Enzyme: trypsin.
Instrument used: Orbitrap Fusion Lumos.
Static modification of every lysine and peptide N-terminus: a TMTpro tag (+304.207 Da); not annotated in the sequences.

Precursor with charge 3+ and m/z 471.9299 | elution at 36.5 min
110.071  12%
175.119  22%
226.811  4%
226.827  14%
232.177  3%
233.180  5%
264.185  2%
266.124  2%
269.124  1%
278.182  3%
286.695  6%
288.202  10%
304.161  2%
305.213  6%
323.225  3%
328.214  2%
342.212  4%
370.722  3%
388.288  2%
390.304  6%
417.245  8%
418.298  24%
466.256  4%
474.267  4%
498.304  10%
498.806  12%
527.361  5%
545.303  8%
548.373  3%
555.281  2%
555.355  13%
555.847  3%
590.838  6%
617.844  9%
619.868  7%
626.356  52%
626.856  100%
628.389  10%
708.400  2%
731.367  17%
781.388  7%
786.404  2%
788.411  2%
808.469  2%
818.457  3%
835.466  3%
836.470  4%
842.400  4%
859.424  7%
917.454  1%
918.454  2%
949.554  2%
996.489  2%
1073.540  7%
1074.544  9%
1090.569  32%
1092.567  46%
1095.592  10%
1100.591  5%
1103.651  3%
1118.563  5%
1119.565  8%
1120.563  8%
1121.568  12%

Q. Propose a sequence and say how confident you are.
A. LHQGEAGELR
P(correct): 99%
Runners-up: none close

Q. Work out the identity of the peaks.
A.
| m/z | ion |
|---|---|
| 110.071 | imm(H) |
| 175.119 | y1 |
| 278.182 | b2²⁺ |
| 288.202 | y2 |
| 305.213 | whole tag |
| 342.212 | b3²⁺ |
| 370.722 | b4²⁺ |
| 390.304 | a1 |
| 417.245 | y3 |
| 418.298 | b1 |
| 466.256 | precursor-NH3³⁺ |
| 474.267 | y4 |
| 527.361 | a2 |
| 545.303 | y5 |
| 555.281 | b8-NH3²⁺ |
| 555.355 | b2 |
| 731.367 | y7 |
| 842.400 | y8-NH3 |
| 859.424 | y8 |
| 996.489 | y9 |